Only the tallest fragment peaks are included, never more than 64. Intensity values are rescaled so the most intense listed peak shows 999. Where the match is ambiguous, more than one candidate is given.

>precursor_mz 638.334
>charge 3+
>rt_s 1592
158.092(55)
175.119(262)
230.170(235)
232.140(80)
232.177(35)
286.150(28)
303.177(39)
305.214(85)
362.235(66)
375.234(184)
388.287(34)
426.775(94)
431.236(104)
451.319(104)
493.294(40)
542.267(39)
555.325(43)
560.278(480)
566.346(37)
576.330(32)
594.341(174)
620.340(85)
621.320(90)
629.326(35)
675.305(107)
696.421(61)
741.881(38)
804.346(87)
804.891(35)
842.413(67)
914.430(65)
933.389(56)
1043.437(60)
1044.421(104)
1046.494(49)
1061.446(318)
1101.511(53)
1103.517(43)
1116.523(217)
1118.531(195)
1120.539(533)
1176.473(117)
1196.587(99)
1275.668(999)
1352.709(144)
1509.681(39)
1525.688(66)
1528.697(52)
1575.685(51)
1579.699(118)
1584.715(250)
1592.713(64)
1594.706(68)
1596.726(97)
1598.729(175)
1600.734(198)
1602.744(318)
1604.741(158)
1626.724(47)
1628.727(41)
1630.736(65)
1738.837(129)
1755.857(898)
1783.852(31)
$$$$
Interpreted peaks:
175.119: y1 +R
303.177: y2 +Q
431.236: y3 +Q
560.278: y4 +E
675.305: y5 +D
804.346: y6 +E
933.389: y7 +E
1061.446: y8 +Q
1176.473: y9 +D
426.775: b2 2+ +(+304.21)-K(+304.21)D
555.325: b4 2+ +QE
741.881: b7 2+ +EDE
158.092: y1-NH3
286.150: y2-NH3
542.267: y4-H2O
1043.437: y8-H2O
1044.421: y8-NH3
305.214: tag ion
Potential peptides:
  (+304.21)-K(+304.21)DQEEDEQQR	0.99
Modified residues: a TMTpro tag on the N-terminus and a TMTpro tag on K1; Elemental formula: C66[13C]14H131N19[15N]4O30; Explained intensity: 24%; Bonds covered: 9 of 9; Observed mass: 1911.980 Da; Residues the ladder does not order: none

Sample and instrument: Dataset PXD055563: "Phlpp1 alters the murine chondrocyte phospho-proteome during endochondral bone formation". Sampled organism(s): Mus musculus. Experimental condition: material: chondrocytes; extract: total protein (unenriched); fraction: 04. Peptides were produced with trypsin as the protease. Instrument = Orbitrap Fusion Lumos.